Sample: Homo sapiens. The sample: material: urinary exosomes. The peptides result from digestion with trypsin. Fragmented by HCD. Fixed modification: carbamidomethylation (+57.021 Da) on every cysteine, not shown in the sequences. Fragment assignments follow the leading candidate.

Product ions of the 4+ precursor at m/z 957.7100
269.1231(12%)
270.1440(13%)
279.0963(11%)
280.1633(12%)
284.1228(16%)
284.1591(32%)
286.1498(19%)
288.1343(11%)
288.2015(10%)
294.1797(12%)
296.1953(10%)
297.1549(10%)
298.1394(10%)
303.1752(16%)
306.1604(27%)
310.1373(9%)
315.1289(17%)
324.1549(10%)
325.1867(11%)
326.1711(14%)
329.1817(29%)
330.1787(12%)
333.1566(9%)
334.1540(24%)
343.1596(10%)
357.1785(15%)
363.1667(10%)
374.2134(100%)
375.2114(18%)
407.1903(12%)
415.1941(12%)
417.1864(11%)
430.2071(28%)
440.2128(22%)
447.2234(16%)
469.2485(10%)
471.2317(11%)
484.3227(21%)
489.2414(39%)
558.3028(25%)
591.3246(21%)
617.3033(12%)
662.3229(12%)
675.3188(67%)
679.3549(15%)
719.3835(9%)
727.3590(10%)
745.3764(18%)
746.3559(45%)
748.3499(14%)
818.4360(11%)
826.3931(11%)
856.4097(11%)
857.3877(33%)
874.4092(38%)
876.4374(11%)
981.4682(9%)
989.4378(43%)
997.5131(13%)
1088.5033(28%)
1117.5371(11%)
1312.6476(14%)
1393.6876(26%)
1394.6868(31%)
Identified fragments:
ion	m/z
y2-NH3	286.1498
internal-WT	288.1343
y2	303.1752
a2	306.1604
internal-DQA	315.1289
internal-PN(deam)I	326.1711
internal-TNL	329.1817
internal-FGQ	333.1566
b2	334.1540
internal-VDQ	343.1596
y3	374.2134
b3-H2O	417.1864
internal-PFGQ	430.2071
y4-H2O	471.2317
y4	489.2414
internal-PFGQK	558.3028
b5	662.3229
y5	675.3188
y6	746.3559
y7-H2O	856.4097
y7-NH3	857.3877
y7	874.4092
y8	989.4378
y9	1088.5033
Sequences that fit: {"FWTNLYSLTVPFGQKPN(deam)IDVTDAMVDQAWDAQR": 0.45, "FWTNLYSLTVPFGQ(deam)KPNIDVTDAMVDQAWDAQR": 0.30, "FWTNLYSLTVPFGQKPNIDVTDAMVDQAWDAQR with an M+1 precursor": 0.10, "something unlisted": 0.15}
Protein match: Angiotensin-converting enzyme 2 (ACE2, Q9BYF1); Position in protein: 274-306; Measured neutral mass: 3826.811 Da